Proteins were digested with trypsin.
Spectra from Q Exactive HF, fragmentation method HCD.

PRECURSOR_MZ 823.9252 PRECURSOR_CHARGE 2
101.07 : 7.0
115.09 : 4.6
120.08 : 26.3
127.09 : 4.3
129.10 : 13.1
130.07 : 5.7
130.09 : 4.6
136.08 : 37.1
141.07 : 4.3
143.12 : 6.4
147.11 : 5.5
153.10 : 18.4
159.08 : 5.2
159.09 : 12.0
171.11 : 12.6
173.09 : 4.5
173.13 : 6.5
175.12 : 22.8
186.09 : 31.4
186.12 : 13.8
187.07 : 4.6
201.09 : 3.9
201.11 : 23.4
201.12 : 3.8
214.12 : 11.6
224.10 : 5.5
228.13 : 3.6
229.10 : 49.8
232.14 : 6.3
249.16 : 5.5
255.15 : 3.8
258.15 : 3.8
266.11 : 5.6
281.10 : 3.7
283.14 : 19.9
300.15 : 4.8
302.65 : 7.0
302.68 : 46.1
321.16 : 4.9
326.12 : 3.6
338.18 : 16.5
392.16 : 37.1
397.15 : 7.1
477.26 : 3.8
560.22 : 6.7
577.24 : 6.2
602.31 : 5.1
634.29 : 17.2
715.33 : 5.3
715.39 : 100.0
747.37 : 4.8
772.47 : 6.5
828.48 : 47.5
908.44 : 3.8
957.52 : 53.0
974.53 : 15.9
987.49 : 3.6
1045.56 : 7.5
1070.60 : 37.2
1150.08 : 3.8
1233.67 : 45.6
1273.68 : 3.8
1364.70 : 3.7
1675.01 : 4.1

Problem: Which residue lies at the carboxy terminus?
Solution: Arginine, symbol R.

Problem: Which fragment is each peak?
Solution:
- 175.12: y1+
- 715.39: y7+
- 828.48: y8+
- 957.52: y9+
- 1070.60: y10+
- 1233.67: y11+
- 1364.70: y12+
- 186.09: b2+
- 283.14: b3+
- 577.24: b5+
- 266.11: b3-NH3+
- 397.15: b4-NH3+
- 560.22: b5-NH3+
- 255.15: a3+
- 201.11: internal PM-CO
- 214.12: internal AAA
- 229.10: internal PM
- 392.16: internal PMY
- 634.29: internal PMYLE
- 747.37: internal PMYLEL
- 136.08: Y immonium

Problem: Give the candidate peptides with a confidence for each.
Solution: ANPMYLELPVMAAAR
Assignment confidence: 0.99

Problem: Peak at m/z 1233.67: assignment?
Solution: m/z 1233.67, ion y11+, the last 11 residues (YLELPVMAAAR), charge 1+.

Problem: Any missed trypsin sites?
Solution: No.